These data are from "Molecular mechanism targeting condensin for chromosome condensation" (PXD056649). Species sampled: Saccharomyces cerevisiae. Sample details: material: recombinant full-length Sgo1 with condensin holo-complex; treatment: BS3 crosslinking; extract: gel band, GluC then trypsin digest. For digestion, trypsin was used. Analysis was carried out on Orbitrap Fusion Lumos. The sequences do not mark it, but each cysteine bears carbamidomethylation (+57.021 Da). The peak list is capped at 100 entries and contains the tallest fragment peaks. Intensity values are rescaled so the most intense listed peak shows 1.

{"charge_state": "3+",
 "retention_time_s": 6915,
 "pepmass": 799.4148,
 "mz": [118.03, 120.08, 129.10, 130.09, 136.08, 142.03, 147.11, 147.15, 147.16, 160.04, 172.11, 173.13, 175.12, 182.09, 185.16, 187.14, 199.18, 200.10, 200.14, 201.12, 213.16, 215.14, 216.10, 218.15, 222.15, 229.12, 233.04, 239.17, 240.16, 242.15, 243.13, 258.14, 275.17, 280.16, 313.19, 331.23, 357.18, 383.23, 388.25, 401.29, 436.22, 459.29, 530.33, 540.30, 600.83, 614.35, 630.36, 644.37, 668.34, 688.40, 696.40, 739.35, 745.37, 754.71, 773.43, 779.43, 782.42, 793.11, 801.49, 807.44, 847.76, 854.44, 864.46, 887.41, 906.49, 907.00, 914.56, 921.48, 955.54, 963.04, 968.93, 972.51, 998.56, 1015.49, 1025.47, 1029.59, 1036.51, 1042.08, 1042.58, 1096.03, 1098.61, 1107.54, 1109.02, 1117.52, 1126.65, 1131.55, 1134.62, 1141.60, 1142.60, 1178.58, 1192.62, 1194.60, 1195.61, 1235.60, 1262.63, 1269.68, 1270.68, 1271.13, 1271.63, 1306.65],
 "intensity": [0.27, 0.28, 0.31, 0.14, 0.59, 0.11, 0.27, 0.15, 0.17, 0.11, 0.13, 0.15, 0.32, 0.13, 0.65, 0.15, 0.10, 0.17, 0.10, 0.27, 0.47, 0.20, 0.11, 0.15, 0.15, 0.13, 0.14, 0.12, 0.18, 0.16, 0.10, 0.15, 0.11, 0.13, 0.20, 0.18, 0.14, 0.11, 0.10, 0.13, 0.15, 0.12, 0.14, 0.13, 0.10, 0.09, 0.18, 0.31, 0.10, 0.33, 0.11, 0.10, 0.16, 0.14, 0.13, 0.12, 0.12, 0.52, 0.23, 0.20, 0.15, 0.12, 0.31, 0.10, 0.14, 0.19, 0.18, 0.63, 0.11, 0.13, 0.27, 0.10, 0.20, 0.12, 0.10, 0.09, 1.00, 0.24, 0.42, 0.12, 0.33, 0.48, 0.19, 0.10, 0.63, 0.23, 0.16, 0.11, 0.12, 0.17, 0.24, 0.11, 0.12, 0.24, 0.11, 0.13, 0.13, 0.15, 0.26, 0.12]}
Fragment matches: 1036.51 -> y_10, 185.16 -> a_2, 921.48 -> y_9, 136.08 -> Imm-Y, 1107.54 -> y_11, 213.16 -> b_2, 1042.58 -> b_11-H2O, 129.10 -> y_1-H2O, 864.46 -> y_8, 644.37 -> y_6, 147.11 -> y_1, 201.12 -> y_2-NH3, 1235.60 -> y_13, 313.19 -> int AQL, 807.44 -> y_7, 331.23 -> y_3, 1178.58 -> y_12, 200.10 -> int GAA, 258.14 -> int GIS, 218.15 -> y_2, 530.33 -> y_5, 130.09 -> y_1-NH3, 459.29 -> y_4, 383.23 -> b_4-H2O, 955.54 -> b_10-H2O, 200.14 -> y_2-H2O
Match: LVSTLTTGISSTGAADGGYNAQLAK
Confidence: very strong, 99%
Molecular formula: C102H170N28O38 | Matched intensity: 39% | Backbone bonds with an ion: 14 of 24 | Organism: Saccharomyces cerevisiae | Termini: one end was not made by the enzyme | Order taken from the database: L1-V2, S3-T12